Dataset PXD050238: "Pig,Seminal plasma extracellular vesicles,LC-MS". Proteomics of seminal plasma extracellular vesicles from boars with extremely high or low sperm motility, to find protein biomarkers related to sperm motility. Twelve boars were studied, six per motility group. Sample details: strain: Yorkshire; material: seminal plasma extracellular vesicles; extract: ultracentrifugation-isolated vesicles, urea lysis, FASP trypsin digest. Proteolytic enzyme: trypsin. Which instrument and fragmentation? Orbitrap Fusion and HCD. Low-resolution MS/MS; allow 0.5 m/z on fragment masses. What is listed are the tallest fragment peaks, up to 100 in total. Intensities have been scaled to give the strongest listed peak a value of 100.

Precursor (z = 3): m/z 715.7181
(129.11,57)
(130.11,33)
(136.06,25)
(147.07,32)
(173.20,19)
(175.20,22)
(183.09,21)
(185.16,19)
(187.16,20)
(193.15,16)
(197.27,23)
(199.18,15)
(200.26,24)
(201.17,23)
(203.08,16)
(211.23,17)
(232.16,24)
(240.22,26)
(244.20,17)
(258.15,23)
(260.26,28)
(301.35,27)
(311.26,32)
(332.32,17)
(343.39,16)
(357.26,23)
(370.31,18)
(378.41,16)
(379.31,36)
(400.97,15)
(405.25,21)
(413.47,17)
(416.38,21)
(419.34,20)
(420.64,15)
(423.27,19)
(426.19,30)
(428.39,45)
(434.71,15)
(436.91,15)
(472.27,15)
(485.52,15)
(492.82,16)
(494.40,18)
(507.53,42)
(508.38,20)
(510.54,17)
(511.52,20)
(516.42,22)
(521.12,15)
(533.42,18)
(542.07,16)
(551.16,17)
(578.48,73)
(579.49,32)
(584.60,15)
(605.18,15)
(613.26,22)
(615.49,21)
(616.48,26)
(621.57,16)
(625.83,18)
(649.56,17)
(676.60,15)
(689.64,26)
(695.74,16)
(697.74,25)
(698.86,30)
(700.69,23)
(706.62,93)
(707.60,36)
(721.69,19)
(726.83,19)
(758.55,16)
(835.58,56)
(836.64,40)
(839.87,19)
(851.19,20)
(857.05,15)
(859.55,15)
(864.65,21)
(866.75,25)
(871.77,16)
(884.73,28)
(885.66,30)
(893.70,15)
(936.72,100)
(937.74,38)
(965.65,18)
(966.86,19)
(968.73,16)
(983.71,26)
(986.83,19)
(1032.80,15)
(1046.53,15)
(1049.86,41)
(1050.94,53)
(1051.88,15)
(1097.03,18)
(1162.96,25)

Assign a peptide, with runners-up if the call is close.
* EKAAQVEQVLLTEQAQFGR: 99%

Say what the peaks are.
936.72 y8, 706.62 y6, 578.48 y5, 835.58 y7, 507.53 y4, 1049.86 y9, 937.74 y8 M+1, 707.60 y6 M+1, 379.31 y3, 579.49 y5 M+1, 884.73 b8, 301.35 a3, 983.71 b9, 1162.96 y10, 866.75 b8-H2O, 175.20 y1, 511.52 b5-NH3, 510.54 b5-H2O, 695.74 y12^2+

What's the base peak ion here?
The peak at m/z 936.72 is y8: the last 8 residues (TEQAQFGR), charge 1+.

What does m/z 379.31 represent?
mz=379.31; ion=y3; description=the last 3 residues (FGR), charge 1+

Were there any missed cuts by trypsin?
The number of missed sites is 1: after K2.